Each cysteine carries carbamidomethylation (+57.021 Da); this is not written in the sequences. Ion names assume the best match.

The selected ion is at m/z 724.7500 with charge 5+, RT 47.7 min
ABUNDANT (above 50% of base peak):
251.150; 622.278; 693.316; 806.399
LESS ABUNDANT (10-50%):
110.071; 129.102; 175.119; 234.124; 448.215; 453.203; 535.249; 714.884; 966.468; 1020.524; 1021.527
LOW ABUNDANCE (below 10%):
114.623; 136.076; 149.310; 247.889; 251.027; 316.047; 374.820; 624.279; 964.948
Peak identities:
175.119,y1
448.215,y4
535.249,y5
622.278,y6
693.316,y7
806.399,y8
1020.524,y10
251.150,b2
110.071,imm. H
1021.527,y10 13C
Putative IDs:
  LHTFESHKDEIFQVHWSPHN[Deamidated]ETILASSGTDR, 0.45
  LHTFESHKDEIFQ[Deamidated]VHWSPHNETILASSGTDR, 0.30
  LHTFESHKDEIFQVHWSPHNETILASSGTDR via the M+1 peak, 0.15
Source protein: Histone-binding protein RBBP7 (RBBP7, Q16576)
Taxon: Homo sapiens
Measured neutral mass: 3618.714 Da

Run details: The sample material stems from Homo sapiens. Proteins were subjected to digestion with trypsin. Fragmentation used: HCD.